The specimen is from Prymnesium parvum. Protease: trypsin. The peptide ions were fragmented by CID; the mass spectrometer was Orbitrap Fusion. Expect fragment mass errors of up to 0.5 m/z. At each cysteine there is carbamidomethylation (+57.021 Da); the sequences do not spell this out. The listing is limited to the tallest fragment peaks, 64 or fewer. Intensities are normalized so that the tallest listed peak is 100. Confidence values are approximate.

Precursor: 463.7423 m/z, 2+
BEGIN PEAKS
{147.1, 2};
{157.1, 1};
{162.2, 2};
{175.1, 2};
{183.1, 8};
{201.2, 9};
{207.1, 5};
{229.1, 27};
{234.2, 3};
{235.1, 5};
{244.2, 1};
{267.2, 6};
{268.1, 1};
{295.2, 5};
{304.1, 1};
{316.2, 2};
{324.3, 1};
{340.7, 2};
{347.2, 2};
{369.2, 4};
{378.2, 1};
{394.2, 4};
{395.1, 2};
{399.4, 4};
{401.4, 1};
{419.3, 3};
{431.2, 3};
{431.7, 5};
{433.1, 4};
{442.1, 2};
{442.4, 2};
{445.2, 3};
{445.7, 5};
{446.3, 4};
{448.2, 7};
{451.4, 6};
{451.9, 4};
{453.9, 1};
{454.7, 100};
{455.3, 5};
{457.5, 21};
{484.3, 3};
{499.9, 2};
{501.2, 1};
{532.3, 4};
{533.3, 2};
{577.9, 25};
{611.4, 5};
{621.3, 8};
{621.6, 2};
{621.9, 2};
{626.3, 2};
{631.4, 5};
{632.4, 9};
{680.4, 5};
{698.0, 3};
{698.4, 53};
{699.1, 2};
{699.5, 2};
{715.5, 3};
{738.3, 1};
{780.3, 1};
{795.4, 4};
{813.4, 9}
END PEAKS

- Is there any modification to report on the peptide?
  No.

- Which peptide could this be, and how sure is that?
  LDSYTLSK (confidence 0.99)

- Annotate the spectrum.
    454.7 parent-H2O^2
  698.4 y6
  229.1 b2
  201.2 a2
  813.4 y7
  448.2 y4
  680.4 y6-H2O
  611.4 y5
  795.4 y7-H2O
  234.2 y2
  316.2 b3

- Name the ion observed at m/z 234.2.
  Assignment for m/z 234.2: y2, i.e. the last 2 residues (SK), charge 1+.